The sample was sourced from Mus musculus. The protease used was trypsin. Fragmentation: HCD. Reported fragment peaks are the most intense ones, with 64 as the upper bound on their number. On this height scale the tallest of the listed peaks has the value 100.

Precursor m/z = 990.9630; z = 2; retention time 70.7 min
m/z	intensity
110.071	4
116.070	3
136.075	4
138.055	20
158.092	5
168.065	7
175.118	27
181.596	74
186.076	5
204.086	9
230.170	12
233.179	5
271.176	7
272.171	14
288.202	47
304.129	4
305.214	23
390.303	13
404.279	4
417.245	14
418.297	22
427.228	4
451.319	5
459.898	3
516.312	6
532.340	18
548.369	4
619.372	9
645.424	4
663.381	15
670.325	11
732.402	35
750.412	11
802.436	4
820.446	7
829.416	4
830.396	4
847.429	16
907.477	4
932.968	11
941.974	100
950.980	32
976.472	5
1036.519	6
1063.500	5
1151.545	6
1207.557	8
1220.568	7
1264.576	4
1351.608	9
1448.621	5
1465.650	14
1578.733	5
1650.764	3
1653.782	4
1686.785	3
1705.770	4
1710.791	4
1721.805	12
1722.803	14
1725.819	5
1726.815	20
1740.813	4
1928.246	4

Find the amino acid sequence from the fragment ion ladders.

The precursor m/z of 990.9630 at charge 2+ translates to a neutral mass of 1979.911 Da.

y ladder from the C-terminus, baseline water + proton = 19.018:
y1 175.118: +156.100 = R
y2 288.202: +113.084 = L/I
y3 417.245: +129.043 = E
y4 516.312: +99.067 = V
y5 663.381: +147.069 = F
Final y -> MH+: 1317.54 = unidentified residues

We read the b series from the N-terminus, starting from a proton (1.007):
b1 418.297: +417.290 = L/I with the terminal +304.21
b2 532.340: +114.043 = N
b3 619.372: +87.032 = S
b? 820.446: +201.074 = possibly N + S (order not shown)
b? 907.477: +87.031 = S
b? 1036.519: +129.042 = E
b? 1151.545: +115.026 = D

From b 1151.545, y 663.381 and the neutral mass: 167.00 = S(+79.97)

From these steps alone: (+304.21)-LNS[gap 201.074]SEDS(+79.97)FVELR. Leu and Ile weigh the same, so both are written L.

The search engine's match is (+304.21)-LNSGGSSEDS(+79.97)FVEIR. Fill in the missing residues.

Gap 201.074 -> GGS (201.075)
Peptide mass: 1979.916 Da (calculated).

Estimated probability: 0.99
Matched peaks:
158.092 y1-17
175.118 y1
271.176 y2-17
288.202 y2
305.214 intact tag
390.303 a1
417.245 y3
418.297 b1
516.312 y4
532.340 b2
619.372 b3
663.381 y5
732.402 y6-98
802.436 b6-18
820.446 b6
847.429 y7-98
907.477 b7
941.974 precursor-98^2
976.472 y8-98
1036.519 b8
1063.500 y9-98
1151.545 b9
1207.557 y11-98
1220.568 b10-98
1264.576 y12-98
1351.608 y13-98
1465.650 y14-98